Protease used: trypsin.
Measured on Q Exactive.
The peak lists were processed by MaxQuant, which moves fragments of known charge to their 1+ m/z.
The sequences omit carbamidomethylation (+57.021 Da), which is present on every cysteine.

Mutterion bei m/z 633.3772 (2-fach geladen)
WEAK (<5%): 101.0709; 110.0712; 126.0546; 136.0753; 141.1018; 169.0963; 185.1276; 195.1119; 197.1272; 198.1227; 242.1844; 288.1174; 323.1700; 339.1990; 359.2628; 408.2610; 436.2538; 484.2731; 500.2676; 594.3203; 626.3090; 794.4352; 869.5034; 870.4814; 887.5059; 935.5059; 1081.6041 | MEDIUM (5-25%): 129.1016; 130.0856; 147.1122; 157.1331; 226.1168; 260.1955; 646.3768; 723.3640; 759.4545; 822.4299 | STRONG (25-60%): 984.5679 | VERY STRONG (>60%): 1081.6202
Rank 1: LAPPQISAEVLK
Posterior probability: 99%
PTMs: none | Monoisotopic mass: 1264.7391 Da | Precursor error: +0.6 ppm | Matched intensity: 83% | Cleavages seen: 7 of 11 | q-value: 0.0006 | Precursor neutral mass: 1264.740 Da | Stretches of unproven order: L1-A2, P4-Q5, S7-E9
Peaks accounted for:
mz,ion
101.0709,Q immonium
129.1016,y1-H2O
130.0856,y1-NH3
141.1018,int. AP-CO
147.1122,y1
157.1331,a2
169.0963,int. AP
185.1276,b2
195.1119,int. PP
198.1227,int. PQ-CO
226.1168,int. PQ
242.1844,y2-H2O
260.1955,y2
288.1174,int. SAE
323.1700,int. PPQ
339.1990,int. PQI
359.2628,y3
436.2538,int. PPQI
484.2731,y9-NH3 2+
594.3203,int. PPQISA
626.3090,int. PQISAE
646.3768,y6
759.4545,y7
869.5034,y8-H2O
870.4814,y8-NH3
984.5679,y9
1081.6202,y10